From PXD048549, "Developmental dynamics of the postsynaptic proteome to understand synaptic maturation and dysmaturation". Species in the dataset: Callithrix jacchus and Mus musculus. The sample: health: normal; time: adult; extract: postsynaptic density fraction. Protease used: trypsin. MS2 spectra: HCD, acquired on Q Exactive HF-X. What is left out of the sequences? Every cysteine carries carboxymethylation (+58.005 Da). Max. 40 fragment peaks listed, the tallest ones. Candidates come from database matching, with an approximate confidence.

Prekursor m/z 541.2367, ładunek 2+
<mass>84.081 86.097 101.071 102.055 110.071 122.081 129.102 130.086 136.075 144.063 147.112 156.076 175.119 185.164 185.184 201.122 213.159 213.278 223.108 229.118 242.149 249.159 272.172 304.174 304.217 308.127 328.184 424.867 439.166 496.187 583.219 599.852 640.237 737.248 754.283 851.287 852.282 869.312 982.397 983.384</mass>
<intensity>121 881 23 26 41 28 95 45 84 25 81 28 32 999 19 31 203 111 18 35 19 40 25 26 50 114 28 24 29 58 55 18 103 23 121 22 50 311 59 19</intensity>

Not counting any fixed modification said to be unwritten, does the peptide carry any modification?
No.

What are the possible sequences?
VIDNGSGMCK (high)

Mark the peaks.
147.112	y1
308.127	y2
439.166	y3
496.187	y4
583.219	y5
640.237	y6
754.283	y7
869.312	y8
982.397	y9
213.159	b2
328.184	b3
129.102	y1-H2O
130.086	y1-NH3
852.282	y8-NH3
185.164	a2
201.122	int ID-CO
229.118	int ID
84.081	Imm-K-NH3
86.097	Imm-L/I

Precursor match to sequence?
The mass error is +0.8 ppm, as the calculated m/z is 541.2363.